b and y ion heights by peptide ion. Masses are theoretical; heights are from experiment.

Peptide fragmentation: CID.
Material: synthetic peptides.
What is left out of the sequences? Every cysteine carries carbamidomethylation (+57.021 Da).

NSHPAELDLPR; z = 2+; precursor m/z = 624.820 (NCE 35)
175.119, 1 y1
202.082, 2 b2
254.119, 2 b5^2
272.172, 27 y2
307.187, 1 y5^2
318.640, 1 b6^2
339.141, 134 b3
375.182, 1 b7^2
385.256, 250 y3
407.227, 1 y7^2
436.194, 5 b4
455.753, 86 y8^2
489.238, 2 b9^2
500.283, 30 y4
507.231, 18 b5
524.283, 712 y9^2
567.799, 57 y10^2
613.367, 50 y5
636.274, 19 b6
742.409, 44 y6
749.358, 21 b7
813.446, 89 y7
864.385, 228 b8
910.499, 999 y8
977.469, 39 b9
1047.558, 18 y9
1074.521, 5 b10

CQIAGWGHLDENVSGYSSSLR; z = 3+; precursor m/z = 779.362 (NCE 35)
231.637, 3 y4^2
275.153, 9 y5^2
288.203, 12 y2
289.096, 94 b2
375.235, 52 y3
385.196, 36 y7^2
402.181, 123 b3
428.712, 31 y8^2
455.703, 39 b8^2
462.267, 86 y4
473.218, 75 b4
478.246, 20 y9^2
512.245, 34 b9^2
530.239, 37 b5
535.267, 30 y10^2
549.299, 202 y5
569.759, 41 b10^2
634.280, 87 b11^2
657.302, 54 y12^2
691.301, 311 b12^2
712.362, 223 y6
713.844, 140 y13^2
716.318, 130 b6
740.836, 392 b13^2
769.384, 649 y7
773.340, 7 b7
782.374, 5 y14^2
784.352, 12 b14^2
810.884, 119 y15^2
812.862, 88 b15^2
856.416, 999 y8
894.394, 101 b16^2
903.924, 138 y16^2
910.399, 53 b8
932.435, 494 y17^2
937.910, 49 b17^2
955.484, 146 y9
967.953, 657 y18^2
981.426, 66 b18^2
1023.483, 94 b9
1024.495, 621 y19^2
1024.942, 621 b19^2
1069.527, 120 y10
1081.484, 33 b20^2
1088.525, 38 y20^2
1138.510, 27 b10
1198.570, 46 y11
1267.552, 26 b11
1313.597, 76 y12
1381.595, 17 b12
1426.681, 22 y13
1480.664, 3 b13
1787.781, 2 b16
1806.841, 2 y16

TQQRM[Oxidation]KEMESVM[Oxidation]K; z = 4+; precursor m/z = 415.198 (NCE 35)
147.113, 40 y1
197.112, 13 y3^2
230.114, 185 b2
240.628, 64 y4^2
257.640, 37 b4^2
294.148, 140 y2
305.149, 10 y5^2
333.161, 10 y8^3
350.500, 39 b8^3
358.172, 59 b3
370.669, 16 y6^2
382.173, 43 y9^3
393.515, 586 b9^3
395.205, 717 b6^2
422.525, 41 b10^3
434.207, 89 y10^3
435.191, 30 y7^2
455.548, 177 b11^3
459.727, 61 b7^2
476.893, 999 y11^3
480.249, 681 y4
499.238, 50 y8^2
504.560, 29 b12^3
514.273, 438 b4
519.579, 363 y12^3
525.247, 124 b8^2
572.756, 44 y9^2
589.768, 126 b9^2
609.291, 72 y5
633.284, 140 b10^2
650.807, 8 y10^2
661.309, 5 b5
682.818, 53 b11^2
740.332, 6 y6
756.336, 3 b12^2
778.865, 1 y12^2
789.404, 2 b6
869.374, 4 y7
918.446, 2 b7

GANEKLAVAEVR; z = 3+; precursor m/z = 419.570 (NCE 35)
129.066, 61 b2
175.119, 17 y1
202.119, 11 y3^2
237.637, 256 y4^2
243.109, 10 b3
250.627, 1 b5^2
274.187, 177 y2
287.171, 324 y5^2
307.169, 22 b6^2
322.690, 108 y6^2
342.687, 237 b7^2
372.151, 100 b4
379.232, 32 y7^2
392.222, 482 b8^2
403.230, 432 y3
427.740, 50 b9^2
443.279, 66 y8^2
474.267, 999 y4
492.261, 71 b10^2
500.246, 42 b5
507.801, 69 y9^2
541.796, 10 b11^2
564.822, 606 y10^2
573.336, 261 y5
600.341, 3 y11^2
613.330, 87 b6
644.373, 40 y6
684.367, 361 b7
757.457, 3 y7
783.436, 151 b8
854.473, 12 b9
885.552, 1 y8
983.516, 1 b10
1128.637, 1 y10

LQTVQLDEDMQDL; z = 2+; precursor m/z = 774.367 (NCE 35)
242.150, 69 b2
247.129, 84 y2
343.198, 38 b3
375.187, 150 y3
442.266, 143 b4
506.228, 83 y4
570.325, 201 b5
621.255, 250 y5
683.409, 999 b6
750.297, 408 y6
798.436, 211 b7
865.324, 560 y7
927.478, 316 b8
978.408, 407 y8
1042.505, 105 b9
1106.467, 379 y9
1173.546, 124 b10
1205.535, 51 y10
1301.604, 207 b11
1306.583, 39 y11
1416.631, 49 b12
1434.642, 11 y12

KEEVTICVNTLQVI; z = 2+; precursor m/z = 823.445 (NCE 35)
231.170, 3 y2
258.145, 11 b2
359.229, 92 y3
387.187, 68 b3
472.313, 50 y4
480.247, 7 b8^2
486.256, 148 b4
537.268, 16 b9^2
573.361, 58 y5
587.304, 137 b5
587.792, 137 b10^2
644.334, 62 b11^2
687.404, 225 y6
700.388, 810 b6
708.364, 349 b12^2
757.898, 999 b13^2
786.472, 145 y7
860.418, 91 b7
946.503, 463 y8
959.487, 339 b8
1059.587, 60 y9
1073.530, 90 b9
1160.634, 121 y10
1174.577, 278 b10
1259.703, 26 y11
1287.661, 359 b11
1388.745, 11 y12
1415.720, 162 b12
1514.788, 1 b13

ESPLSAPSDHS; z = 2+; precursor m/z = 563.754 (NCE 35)
217.082, 17 b2
243.109, 4 y2
271.614, 1 y5^2
314.135, 4 b3
358.136, 7 y3
427.219, 41 b4
445.168, 17 y4
455.717, 999 y9^2
499.233, 13 y10^2
511.233, 8 b10^2
514.251, 48 b5
542.221, 927 y5
585.288, 77 b6
613.258, 432 y6
682.341, 14 b7
700.290, 304 y7
769.373, 2 b8
813.374, 17 y8
884.400, 2 b9
910.427, 105 y9
997.458, 2 y10

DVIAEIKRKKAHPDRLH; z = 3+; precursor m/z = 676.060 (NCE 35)
213.135, 8 y3^2
215.103, 45 b2
269.161, 20 y2
319.174, 30 y5^2
328.187, 60 b3
385.226, 3 b7^2
387.704, 97 y6^2
399.224, 35 b4
423.222, 31 y7^2
425.262, 80 y3
463.277, 15 b8^2
487.270, 75 y8^2
527.324, 133 b9^2
528.266, 73 b5
540.289, 41 y4
551.317, 67 y9^2
591.372, 189 b10^2
626.890, 126 b11^2
629.368, 153 y10^2
637.342, 999 y5
641.350, 160 b6
693.415, 113 y11^2
695.420, 628 b12^2
743.946, 50 b13^2
749.958, 195 y12^2
769.445, 7 b7
774.401, 142 y6
801.460, 96 b14^2
814.479, 227 y13^2
845.438, 165 y7
849.997, 586 y14^2
879.510, 61 b15^2
906.539, 316 y15^2
925.547, 32 b8
936.052, 54 b16^2
973.533, 43 y8
1053.641, 57 b9
1101.628, 16 y9
1181.736, 33 b10
1252.774, 33 b11
1389.833, 5 b12
1601.912, 1 b14

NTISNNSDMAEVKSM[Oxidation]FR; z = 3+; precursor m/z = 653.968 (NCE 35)
216.098, 48 b2
235.115, 11 y3^2
322.187, 6 y2
329.182, 63 b3
342.679, 8 y5^2
392.213, 16 y6^2
416.214, 15 b4
456.734, 13 y7^2
469.223, 16 y3
492.253, 9 y8^2
530.257, 14 b5
556.255, 14 y4
615.286, 23 y10^2
644.300, 8 b6
658.802, 9 y11^2
684.350, 12 y5
702.825, 9 b13^2
715.824, 52 y12^2
731.332, 12 b7
746.341, 5 b14^2
772.845, 112 y13^2
783.418, 12 y6
816.361, 999 y14^2
846.359, 9 b8
872.903, 504 y15^2
893.393, 14 b16^2
912.461, 6 y7
923.427, 10 y16^2
977.399, 2 b9
983.498, 8 y8
1048.436, 5 b10
1114.538, 2 y9
1177.479, 8 b11
1276.547, 2 b12

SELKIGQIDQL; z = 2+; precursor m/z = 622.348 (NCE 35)
217.082, 6 b2
260.160, 162 y2
286.176, 3 b5^2
314.687, 2 b6^2
330.166, 290 b3
375.187, 346 y3
378.716, 3 b7^2
435.258, 26 b8^2
457.769, 6 y8^2
458.261, 282 b4
488.271, 262 y4
492.772, 124 b9^2
556.801, 632 b10^2
571.345, 592 b5
578.832, 13 y10^2
616.330, 1 y5
628.366, 344 b6
673.352, 398 y6
756.425, 635 b7
786.436, 967 y7
869.509, 999 b8
914.531, 518 y8
984.536, 620 b9
1027.615, 423 y9
1112.595, 75 b10
1156.657, 1 y10

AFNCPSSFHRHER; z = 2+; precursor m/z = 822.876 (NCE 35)
304.162, 87 y2
333.156, 137 b3
441.220, 791 y3
441.228, 791 y6^2
484.744, 52 y7^2
493.186, 165 b4
528.260, 16 y8^2
576.786, 439 y9^2
590.239, 32 b5
597.322, 53 y4
602.769, 32 b10^2
656.802, 431 y10^2
671.299, 129 b11^2
677.271, 47 b6
713.823, 344 y11^2
734.380, 175 y5
735.820, 266 b12^2
764.303, 33 b7
787.357, 112 y12^2
881.449, 50 y6
911.372, 36 b8
968.481, 82 y7
1048.431, 237 b9
1055.513, 14 y8
1152.566, 97 y9
1204.532, 559 b10
1312.596, 17 y10
1341.591, 168 b11
1426.639, 30 y11
1470.633, 999 b12

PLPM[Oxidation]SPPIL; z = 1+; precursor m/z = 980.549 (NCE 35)
308.197, 9 b3
342.239, 17 y3
439.292, 368 y4
455.232, 35 b4
526.324, 92 y5
542.264, 77 b5
639.317, 180 b6
673.359, 4 y6
736.370, 3 b7
770.412, 999 y7
849.454, 254 b8
883.496, 18 y8

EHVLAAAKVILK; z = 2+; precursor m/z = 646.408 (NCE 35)
260.197, 97 y2
267.109, 340 b2
346.690, 9 b7^2
366.177, 582 b3
373.281, 126 y3
407.281, 24 y8^2
460.272, 24 b9^2
472.349, 159 y4
479.261, 175 b4
513.358, 90 y10^2
516.814, 80 b10^2
550.298, 289 b5
573.356, 90 b11^2
581.887, 225 y11^2
600.444, 136 y5
621.336, 204 b6
671.481, 268 y6
692.373, 136 b7
742.519, 488 y7
813.556, 633 y8
820.468, 63 b8
919.536, 113 b9
926.640, 999 y9
1025.708, 467 y10
1032.620, 215 b10
1145.704, 114 b11
1162.767, 6 y11

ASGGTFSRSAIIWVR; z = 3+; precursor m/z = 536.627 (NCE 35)
159.076, 40 b2
175.119, 16 y1
216.098, 5 b3
230.637, 9 y3^2
273.119, 14 b4
274.187, 52 y2
287.179, 100 y4^2
343.721, 110 y5^2
374.167, 40 b5
379.240, 15 y6^2
382.688, 25 b8^2
422.756, 18 y7^2
426.204, 40 b9^2
460.267, 377 y3
461.723, 295 b10^2
500.806, 69 y8^2
518.265, 540 b11^2
544.322, 72 y9^2
573.351, 438 y4
574.807, 294 b12^2
608.267, 7 b7
617.856, 253 y10^2
668.380, 112 y11^2
686.435, 309 y5
696.891, 137 y12^2
717.380, 130 b14^2
725.402, 999 y13^2
757.472, 23 y6
764.369, 27 b8
768.918, 159 y14^2
844.504, 23 y7
851.401, 9 b9
922.438, 98 b10
1000.605, 4 y8
1035.522, 56 b11
1087.637, 1 y9
1148.606, 2 b12
1334.685, 1 b13